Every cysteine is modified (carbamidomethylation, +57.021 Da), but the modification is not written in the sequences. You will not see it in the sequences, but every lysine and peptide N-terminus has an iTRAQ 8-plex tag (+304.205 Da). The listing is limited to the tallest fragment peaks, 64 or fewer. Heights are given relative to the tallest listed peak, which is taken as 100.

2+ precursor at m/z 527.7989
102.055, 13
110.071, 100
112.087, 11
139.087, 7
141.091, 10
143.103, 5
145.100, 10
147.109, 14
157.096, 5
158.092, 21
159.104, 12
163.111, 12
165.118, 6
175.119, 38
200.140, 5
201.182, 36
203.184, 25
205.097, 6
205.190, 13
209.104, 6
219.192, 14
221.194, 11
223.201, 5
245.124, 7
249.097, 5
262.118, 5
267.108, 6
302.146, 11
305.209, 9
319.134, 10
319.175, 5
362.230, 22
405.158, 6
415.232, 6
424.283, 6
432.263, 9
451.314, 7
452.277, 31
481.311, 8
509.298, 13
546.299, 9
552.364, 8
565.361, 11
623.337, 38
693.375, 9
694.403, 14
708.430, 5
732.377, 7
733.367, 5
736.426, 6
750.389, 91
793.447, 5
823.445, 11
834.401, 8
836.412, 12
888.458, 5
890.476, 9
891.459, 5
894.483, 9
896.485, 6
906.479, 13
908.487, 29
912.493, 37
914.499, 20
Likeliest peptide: GFNLGSR (near certain, 99%)
Molecular formula: C39[13C]7H75N14[15N]O13; Monoisotopic mass: 1053.5874 Da; Cleavages seen: 6 of 6; Measured neutral mass: 1053.583 Da; Order not fixed by the main ion series: none
Peaks accounted for:
mz,ion
175.119,y_1
319.175,y_3
432.263,y_4
546.299,y_5
693.375,y_6
362.230,b_1
509.298,b_2
623.337,b_3
736.426,b_4
793.447,b_5
158.092,y_1-NH3
245.124,y_2-NH3
302.146,y_3-NH3
415.232,y_4-NH3
481.311,a_2
708.430,a_4
112.087,immonium R-NH3

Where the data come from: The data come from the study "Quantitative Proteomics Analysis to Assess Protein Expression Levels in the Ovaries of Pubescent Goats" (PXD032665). Organism(s): Capra hircus. Sample details: strain: Anhui white goat; material: ovary; itraq mix: prepubertal and pubertal ovaries. The enzyme used for digestion was trypsin. The mass spectrometer was Q Exactive HF.